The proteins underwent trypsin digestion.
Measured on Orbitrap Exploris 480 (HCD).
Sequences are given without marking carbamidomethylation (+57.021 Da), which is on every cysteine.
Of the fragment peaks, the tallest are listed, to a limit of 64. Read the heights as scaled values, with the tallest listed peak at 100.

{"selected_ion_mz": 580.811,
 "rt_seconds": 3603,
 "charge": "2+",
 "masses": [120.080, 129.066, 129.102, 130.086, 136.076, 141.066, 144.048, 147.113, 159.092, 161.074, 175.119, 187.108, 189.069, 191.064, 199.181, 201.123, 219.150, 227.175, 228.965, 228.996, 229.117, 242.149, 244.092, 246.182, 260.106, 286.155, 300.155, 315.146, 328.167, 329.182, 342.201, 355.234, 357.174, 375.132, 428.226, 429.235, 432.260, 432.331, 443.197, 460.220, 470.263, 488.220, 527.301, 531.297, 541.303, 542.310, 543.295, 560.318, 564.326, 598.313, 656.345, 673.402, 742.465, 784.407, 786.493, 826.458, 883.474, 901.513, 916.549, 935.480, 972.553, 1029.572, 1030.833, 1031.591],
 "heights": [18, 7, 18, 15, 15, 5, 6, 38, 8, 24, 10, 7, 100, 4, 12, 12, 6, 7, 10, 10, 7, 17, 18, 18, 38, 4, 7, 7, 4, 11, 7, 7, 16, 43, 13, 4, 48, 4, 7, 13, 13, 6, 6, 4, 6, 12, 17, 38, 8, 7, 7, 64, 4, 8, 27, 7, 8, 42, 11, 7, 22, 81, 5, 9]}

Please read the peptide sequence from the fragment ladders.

The precursor is at m/z 580.811, its charge is 2+, and its neutral mass is 1159.607 Da.

Here is the y series, read from the C-terminus and starting from water plus a proton (19.018):
y1 147.113: +128.095 = K
y2 246.182: +99.069 = V
y3 432.260: +186.078 = W
y4 560.318: +128.058 = Q
y5 673.402: +113.084 = L/I
y6 786.493: +113.091 = L/I
y7 901.513: +115.020 = tentatively D
y8 972.553: +71.040 = A
y9 1029.572: +57.019 = G
Going from the last y ion to the whole peptide (MH+): 131.04 = M

Stepping through the b ions from the N-terminus, beginning from a proton (1.007):
b2 189.069: +188.062 = a gap, perhaps G + M, or S + T
b3 260.106: +71.037 = A
b4 375.132: +115.026 = tentatively D
b5 488.220: +113.088 = L/I

Combined: MGA(115.026 Da)LLQWVK. These steps give only the mass of each gap. I and L are not distinguished.

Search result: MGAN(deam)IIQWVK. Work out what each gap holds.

115.026 Da is N(deam), whose residues add up to 115.027.
The peptide's calculated mass is 1159.606 Da.

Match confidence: confident
Marked peaks:
129.07  int(GA)
129.10  y1-H2O
130.09  y1-NH3
147.11  y1
159.09  Imm-W
161.07  a2
189.07  b2
199.18  int(II-CO)
201.12  int(N(deam)I-CO)
227.18  int(II)
229.12  int(N(deam)I)
242.15  int(IQ)
244.09  int(GAN(deam))
246.18  y2
260.11  b3
286.16  int(WV)
300.16  int(AN(deam)I)
315.15  int(QW)
342.20  int(N(deam)II)
355.23  int(IIQ)
357.17  int(GAN(deam)I)
375.13  b4
428.23  int(IQW)
432.26  y3
460.22  a5
470.26  int(N(deam)IIQ)
488.22  b5
542.31  y4-H2O
543.30  y4-NH3
560.32  y4
673.40  y5
786.49  y6
901.51  y7
972.55  y8
1029.57  y9